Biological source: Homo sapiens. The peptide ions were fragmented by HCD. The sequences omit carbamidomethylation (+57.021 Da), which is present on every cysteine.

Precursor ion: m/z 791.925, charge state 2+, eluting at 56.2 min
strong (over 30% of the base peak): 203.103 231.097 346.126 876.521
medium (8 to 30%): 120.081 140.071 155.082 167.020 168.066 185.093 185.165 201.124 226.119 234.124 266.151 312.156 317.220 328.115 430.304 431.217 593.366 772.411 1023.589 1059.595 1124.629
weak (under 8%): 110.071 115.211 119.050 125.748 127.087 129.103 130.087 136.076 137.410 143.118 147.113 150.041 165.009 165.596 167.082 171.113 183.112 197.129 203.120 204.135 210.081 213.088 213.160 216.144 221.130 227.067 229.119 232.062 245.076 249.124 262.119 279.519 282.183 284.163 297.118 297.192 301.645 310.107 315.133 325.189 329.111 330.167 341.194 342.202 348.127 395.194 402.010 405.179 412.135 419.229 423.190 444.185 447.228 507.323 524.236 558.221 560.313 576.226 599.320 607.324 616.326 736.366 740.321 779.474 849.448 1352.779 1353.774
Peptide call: TEDITFPSVYIGLK
Probability correct: 99%
Modifications: none
Chemical formula: C74H115N15O23
Intensity explained: 67%
Source protein: Tripartite motif-containing protein 16-like protein (TRIM16L, Q309B1)
Organism: Homo sapiens
Residues whose order the peaks leave open: T1-E2, S8-V9, G12-L13
Fragment matches:
120.081	Imm-F
129.103	y1-H2O
130.087	y1-NH3
136.076	Imm-Y
143.118	int(IG-CO)
147.113	y1
167.082	int(PS-H2O)
171.113	int(IG)
185.093	int(PS)
201.124	int(DI-CO)
203.103	a2
213.088	b2-H2O
221.130	int(TF-CO)
227.067	int(ED-H2O)
229.119	int(DI)
231.097	b2
245.076	int(ED)
249.124	int(TF)
266.151	int(PSV-H2O)
284.163	int(PSV)
312.156	int(DIT-H2O)
317.220	y3
328.115	b3-H2O
330.167	int(DIT)
346.126	b3
430.304	y4
447.228	int(PSVY)
560.313	int(PSVYI)
593.366	y5
779.474	y7
876.521	y8
1023.589	y9
1124.629	y10